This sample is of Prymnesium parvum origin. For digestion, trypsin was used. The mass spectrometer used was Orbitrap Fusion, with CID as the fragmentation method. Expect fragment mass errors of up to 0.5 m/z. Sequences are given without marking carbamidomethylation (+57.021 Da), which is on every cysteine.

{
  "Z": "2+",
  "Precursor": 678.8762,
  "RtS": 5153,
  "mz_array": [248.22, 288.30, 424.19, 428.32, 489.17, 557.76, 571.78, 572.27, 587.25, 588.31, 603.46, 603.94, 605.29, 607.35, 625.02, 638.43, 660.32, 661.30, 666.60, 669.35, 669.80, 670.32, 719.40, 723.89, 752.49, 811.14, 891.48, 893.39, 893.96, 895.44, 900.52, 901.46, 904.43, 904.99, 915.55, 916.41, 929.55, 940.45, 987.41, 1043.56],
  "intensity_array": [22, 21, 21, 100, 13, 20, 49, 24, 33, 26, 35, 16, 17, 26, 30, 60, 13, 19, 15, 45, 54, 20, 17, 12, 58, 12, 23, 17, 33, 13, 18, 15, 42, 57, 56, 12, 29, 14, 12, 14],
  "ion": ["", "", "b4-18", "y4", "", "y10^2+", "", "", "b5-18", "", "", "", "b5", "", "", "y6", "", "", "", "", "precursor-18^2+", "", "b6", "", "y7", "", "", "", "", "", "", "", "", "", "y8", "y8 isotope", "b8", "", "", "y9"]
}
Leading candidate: ELAQYNPLPALK [99%]
Molecular formula: C63H101N15O18
Monoisotopic mass: 1355.7449 Da
Precursor error: -5.2 ppm
Bonds covered: 6 of 11
Organism: Prymnesium parvum
Residues the ladder does not order: E1-L2, P7-L8, P9-K12